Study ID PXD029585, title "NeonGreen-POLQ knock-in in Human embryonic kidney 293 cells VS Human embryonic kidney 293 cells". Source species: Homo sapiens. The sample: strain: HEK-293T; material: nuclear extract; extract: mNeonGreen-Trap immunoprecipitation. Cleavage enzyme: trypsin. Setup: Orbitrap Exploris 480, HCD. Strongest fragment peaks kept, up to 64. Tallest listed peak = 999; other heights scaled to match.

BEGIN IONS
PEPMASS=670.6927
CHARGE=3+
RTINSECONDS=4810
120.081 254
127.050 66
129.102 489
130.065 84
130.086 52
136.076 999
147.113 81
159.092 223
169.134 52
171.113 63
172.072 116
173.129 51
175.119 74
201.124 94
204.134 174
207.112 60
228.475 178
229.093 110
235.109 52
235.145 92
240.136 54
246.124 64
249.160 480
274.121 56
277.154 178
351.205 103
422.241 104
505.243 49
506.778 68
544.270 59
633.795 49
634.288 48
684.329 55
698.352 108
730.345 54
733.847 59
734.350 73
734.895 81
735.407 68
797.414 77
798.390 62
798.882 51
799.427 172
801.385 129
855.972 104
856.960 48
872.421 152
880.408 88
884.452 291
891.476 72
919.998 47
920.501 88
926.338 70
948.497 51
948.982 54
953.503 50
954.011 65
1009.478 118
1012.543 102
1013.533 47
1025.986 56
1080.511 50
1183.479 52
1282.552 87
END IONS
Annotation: 147.11: y1 +K | 799.43: y14++ | 855.97: y15++ +L | 891.48: y16++ +A | 920.00: y17++ +G | 948.50: y18++ +G | 172.07: b2 +NG | 229.09: b3 +G | 129.10: y1-H2O | 130.09: y1-NH3 | 698.35: y7-NH3 | 920.50: y17++ isotope
Candidates, best first: {"NGGALEELIRELTASHATK": "90%"}
Calculated mass: 2009.0542 Da
Error: +1.0 ppm
Intensity explained: 20%
Backbone bonds with an ion: 6 of 18
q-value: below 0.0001
Protein's organism: Homo sapiens
Precursor neutral mass: 2009.056 Da
Probably co-isolated: GDSWAYIQYESLDAAHAAWTHMR/4 at m/z 670.56, with 175.12: y1 | 730.35: y5 | 801.39: y6 | 872.42: y7 | 1009.48: y8 | 1080.51: y9